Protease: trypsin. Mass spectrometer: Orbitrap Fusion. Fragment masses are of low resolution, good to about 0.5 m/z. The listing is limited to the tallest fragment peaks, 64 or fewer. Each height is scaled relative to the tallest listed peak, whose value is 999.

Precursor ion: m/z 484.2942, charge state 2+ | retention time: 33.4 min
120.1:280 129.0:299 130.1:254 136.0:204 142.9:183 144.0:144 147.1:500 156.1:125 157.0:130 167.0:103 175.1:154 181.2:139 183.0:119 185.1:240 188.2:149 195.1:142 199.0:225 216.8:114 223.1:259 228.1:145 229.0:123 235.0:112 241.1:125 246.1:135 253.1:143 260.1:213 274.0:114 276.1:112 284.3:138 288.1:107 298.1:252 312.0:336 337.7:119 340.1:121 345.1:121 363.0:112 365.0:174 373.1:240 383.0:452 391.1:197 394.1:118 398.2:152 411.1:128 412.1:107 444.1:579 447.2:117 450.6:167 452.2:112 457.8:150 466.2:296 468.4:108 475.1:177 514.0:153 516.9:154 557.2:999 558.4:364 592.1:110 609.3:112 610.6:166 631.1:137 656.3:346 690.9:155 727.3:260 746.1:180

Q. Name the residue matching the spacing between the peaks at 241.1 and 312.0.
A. With a residue mass of 71.0, alanine (A) matches the gap of 70.9.

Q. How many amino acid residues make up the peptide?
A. 9 amino acid residues.

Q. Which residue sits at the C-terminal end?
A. Lysine, written K.

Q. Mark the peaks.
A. 147.1 is y1 | 260.1 is y2 | 373.1 is y3 | 444.1 is y4 | 557.2 is y5 | 656.3 is y6 | 727.3 is y7 | 241.1 is b2 | 312.0 is b3 | 411.1 is b4 | 394.1 is b4-NH3 | 475.1 is prec-H2O^2

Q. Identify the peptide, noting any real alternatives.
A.
1. [Gln->pyro-Glu]-QEAVLALIK - 0.99

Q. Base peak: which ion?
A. That peak, m/z 557.2, is y5: the last 5 residues (LALIK), charge 1+.

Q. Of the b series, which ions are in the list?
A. b2, b3 and b4.